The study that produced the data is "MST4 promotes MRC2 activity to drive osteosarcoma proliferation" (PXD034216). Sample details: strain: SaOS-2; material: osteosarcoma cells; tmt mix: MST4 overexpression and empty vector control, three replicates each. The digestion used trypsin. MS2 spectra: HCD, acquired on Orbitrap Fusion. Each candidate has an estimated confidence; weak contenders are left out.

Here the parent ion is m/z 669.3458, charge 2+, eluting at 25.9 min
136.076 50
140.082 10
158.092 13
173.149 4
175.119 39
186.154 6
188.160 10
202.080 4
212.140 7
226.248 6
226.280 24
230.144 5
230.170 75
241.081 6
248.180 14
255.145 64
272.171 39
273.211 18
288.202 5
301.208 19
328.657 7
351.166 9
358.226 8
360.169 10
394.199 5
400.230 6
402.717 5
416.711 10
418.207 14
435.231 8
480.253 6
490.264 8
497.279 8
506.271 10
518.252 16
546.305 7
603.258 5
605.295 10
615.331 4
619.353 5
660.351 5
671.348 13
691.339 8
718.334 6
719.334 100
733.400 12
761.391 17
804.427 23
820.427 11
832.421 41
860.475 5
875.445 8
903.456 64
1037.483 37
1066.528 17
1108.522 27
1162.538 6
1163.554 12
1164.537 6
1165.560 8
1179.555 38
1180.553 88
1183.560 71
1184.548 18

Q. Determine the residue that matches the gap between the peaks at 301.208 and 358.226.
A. Spacing 57.018 -> glycine (G), residue mass 57.021.

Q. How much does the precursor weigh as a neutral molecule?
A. In daltons, 1336.677, from (m/z − 1.00728) × 2.

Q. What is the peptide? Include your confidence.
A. [TMT6plex]-AGC[Carbamidomethyl]SNIAYPR
How sure: 99%

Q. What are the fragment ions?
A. imm. Y at 136.076, y1-NH3 at 158.092, y1 at 175.119, SN internal at 202.080, whole tag at 230.170, y2-NH3 at 255.145, y2 at 272.171, a1 at 273.211, b1 at 301.208, b2 at 358.226, y3-NH3 at 418.207, y3 at 435.231, a3 at 490.264, y4 at 506.271, b3 at 518.252, b4 at 605.295, y5 at 619.353, precursor-H2O²⁺ at 660.351, a5 at 691.339, b5 at 719.334, y6 at 733.400, a6 at 804.427, y7 at 820.427, b6 at 832.421, b7 at 903.456, y9 at 1037.483, b8 at 1066.528, b9 at 1163.554

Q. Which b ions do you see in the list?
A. b1, b2, b3, b4, b5, b6, b7, b8 and b9.